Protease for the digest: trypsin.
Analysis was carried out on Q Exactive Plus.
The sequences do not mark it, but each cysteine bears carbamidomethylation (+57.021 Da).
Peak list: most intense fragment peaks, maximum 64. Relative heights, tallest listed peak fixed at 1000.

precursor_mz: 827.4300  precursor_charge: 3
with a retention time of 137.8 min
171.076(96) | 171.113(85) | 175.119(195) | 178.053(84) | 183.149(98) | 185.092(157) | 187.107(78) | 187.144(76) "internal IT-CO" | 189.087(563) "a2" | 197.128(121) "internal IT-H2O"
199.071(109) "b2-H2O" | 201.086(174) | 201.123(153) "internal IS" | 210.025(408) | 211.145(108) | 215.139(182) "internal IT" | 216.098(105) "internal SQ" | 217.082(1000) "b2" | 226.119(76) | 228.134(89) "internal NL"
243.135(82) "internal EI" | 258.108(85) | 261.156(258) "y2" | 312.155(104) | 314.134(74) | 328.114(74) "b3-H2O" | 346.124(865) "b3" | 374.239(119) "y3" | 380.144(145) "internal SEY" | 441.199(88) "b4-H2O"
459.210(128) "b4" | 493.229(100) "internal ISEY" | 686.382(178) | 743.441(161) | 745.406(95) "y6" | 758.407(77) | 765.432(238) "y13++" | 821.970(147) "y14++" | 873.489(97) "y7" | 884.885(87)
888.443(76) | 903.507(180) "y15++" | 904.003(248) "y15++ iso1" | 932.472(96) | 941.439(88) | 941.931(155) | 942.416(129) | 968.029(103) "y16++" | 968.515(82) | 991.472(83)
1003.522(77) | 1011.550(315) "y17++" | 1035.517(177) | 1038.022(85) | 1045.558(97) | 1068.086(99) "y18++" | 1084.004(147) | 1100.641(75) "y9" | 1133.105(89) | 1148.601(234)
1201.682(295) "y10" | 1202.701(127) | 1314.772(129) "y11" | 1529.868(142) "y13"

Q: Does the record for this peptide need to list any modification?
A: No modification to report.

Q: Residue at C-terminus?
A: Lysine, written K.

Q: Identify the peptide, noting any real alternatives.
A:
  SEEISEYLSQITNLKEEIINK, probability 0.99

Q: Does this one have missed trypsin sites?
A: Missed sites: 1, after K15.

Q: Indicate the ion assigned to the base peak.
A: That's b2 at m/z 217.082, in other words the first 2 residues (SE), charge 1+.